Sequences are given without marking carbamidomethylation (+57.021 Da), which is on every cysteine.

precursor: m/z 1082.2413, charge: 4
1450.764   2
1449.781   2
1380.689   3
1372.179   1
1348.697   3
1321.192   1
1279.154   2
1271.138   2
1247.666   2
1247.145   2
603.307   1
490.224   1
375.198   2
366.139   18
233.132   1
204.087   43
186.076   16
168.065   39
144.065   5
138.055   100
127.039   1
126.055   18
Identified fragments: no ion series assigned
Peptide call: unknown

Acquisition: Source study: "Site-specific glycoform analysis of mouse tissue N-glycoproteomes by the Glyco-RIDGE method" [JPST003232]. Sample: Mus musculus. The sample: material: stomach. Enzymatic digestion was performed using trypsin. Run on LTQ Orbitrap Velos.